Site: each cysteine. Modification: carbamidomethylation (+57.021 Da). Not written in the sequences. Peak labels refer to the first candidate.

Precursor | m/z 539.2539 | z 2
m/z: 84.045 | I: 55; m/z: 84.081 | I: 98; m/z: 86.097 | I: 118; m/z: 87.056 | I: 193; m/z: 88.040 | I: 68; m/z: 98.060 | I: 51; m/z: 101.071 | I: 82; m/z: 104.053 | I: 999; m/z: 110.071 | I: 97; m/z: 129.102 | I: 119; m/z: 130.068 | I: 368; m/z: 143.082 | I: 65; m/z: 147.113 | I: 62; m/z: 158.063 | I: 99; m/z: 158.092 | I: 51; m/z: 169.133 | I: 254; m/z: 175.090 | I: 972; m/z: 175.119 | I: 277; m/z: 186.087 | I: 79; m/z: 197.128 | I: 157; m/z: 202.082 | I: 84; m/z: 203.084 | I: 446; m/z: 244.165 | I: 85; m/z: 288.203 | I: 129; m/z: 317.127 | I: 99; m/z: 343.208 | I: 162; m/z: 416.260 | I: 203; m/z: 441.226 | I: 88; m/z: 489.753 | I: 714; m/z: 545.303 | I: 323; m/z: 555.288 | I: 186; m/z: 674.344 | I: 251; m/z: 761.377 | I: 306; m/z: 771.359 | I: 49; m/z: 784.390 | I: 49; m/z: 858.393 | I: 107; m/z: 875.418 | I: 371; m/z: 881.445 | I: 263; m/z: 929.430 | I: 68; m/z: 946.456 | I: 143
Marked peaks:
  175.119 y1
  288.203 y2
  416.260 y3
  545.303 y4
  674.344 y5
  761.377 y6
  875.418 y7
  946.456 y8
  203.084 b2
  317.127 b3
  158.092 y1-NH3
  858.393 y7-NH3
  929.430 y8-NH3
  175.090 a2
  186.087 int. AN
  202.082 int. NS
  84.045 immonium E-H2O
  86.097 immonium L/I
  87.056 immonium N
  101.071 immonium Q
  104.053 immonium M
Possible sequences:
1) MANSEEQLR 99%
Chemical formula: C42H72N14O17S | Theoretical neutral mass: 1076.4921 Da | Error: +1.1 ppm | Matched intensity: 64% | Cleavages seen: 8 of 8 | Organism: Sparus aurata | Order taken from the database: none
Probable co-eluting peptide: VPPTQPDAPR (2+, m/z 539.29): b2 197.128, y3 343.208, y5 555.288, y7 784.390, y8 881.445

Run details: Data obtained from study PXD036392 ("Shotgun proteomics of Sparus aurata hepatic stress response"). Species of origin: Sparus aurata. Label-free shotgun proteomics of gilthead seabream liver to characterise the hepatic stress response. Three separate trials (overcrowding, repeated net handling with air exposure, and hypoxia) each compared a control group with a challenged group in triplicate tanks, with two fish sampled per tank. Sample details: material: liver; trial: net handling; time: 45 days. Digestion was done with trypsin. The peptides were measured on Q Exactive.